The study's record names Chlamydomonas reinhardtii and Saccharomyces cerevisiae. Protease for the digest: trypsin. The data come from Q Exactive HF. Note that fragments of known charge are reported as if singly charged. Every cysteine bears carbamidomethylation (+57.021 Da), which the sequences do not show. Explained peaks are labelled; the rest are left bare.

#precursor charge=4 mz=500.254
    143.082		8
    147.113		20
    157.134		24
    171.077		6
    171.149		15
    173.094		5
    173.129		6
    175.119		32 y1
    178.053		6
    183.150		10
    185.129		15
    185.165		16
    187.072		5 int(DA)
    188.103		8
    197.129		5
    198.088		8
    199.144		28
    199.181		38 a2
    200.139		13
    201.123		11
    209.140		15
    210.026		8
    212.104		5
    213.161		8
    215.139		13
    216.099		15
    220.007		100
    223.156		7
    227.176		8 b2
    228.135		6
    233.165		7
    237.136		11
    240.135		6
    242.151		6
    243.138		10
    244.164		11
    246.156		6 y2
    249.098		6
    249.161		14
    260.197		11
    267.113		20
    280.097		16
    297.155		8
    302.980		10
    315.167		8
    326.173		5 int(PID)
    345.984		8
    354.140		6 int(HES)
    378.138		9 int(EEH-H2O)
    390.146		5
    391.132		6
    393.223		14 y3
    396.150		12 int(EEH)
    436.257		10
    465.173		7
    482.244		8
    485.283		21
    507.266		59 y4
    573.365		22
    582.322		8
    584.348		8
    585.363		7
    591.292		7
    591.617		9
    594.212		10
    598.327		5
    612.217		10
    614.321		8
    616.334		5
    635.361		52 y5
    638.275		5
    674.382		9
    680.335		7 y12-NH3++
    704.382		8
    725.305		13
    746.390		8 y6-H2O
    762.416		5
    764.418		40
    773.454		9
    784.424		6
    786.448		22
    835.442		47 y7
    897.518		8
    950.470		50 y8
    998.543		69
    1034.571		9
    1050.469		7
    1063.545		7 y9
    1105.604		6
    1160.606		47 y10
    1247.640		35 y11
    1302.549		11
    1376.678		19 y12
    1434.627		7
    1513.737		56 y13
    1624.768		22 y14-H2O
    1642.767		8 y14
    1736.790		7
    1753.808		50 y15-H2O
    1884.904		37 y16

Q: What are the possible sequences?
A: IIEEHESPIDAEKNFAR 99%

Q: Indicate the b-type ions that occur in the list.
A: b2.

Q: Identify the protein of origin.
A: Cell membrane protein YLR413W (YLR413W, Q06689, Saccharomyces cerevisiae), residues 659 to 675.

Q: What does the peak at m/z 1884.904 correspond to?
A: m/z 1884.904 is y16: the last 16 residues (IEEHESPIDAEKNFAR), charge 1+.